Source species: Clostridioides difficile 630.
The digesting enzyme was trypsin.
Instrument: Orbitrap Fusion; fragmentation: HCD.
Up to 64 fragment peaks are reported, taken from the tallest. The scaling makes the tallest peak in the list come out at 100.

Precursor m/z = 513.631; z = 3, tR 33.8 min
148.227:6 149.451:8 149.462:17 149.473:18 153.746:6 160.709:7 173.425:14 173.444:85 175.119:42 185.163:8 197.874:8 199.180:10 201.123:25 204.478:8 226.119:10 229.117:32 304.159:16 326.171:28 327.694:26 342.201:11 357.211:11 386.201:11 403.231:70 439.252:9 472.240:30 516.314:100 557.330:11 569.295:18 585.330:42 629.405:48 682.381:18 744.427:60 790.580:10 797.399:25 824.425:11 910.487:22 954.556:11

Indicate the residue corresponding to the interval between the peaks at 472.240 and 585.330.
For a gap of 113.090, the match is leucine or isoleucine (L/I), with residue mass 113.084.

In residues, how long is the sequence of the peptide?
Length: 13 residues.

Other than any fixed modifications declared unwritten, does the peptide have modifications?
No reportable modification.

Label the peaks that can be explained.
mz,ion
175.119,y1 +R
304.159,y2 +E
403.231,y3 +V
516.314,y4 +L
629.405,y5 +I
744.427,y6 +D
954.556,y8 +PL
229.117,b2 +ID
357.211,b3 +K
472.240,b4 +D
585.330,b5 +L
682.381,b6 +P
910.487,b8 +LD
386.201,y3-17
201.123,a2
557.330,a5
326.171,DLP internal
342.201,LDI internal
439.252,DLPL internal

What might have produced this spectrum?
IDKDLPLDILVER
Posterior probability: 0.99
Lower-ranked matches: nothing close

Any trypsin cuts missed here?
Number missed: 1, directly after K3.

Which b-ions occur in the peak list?
b2, b3, b4, b5, b6 and b8.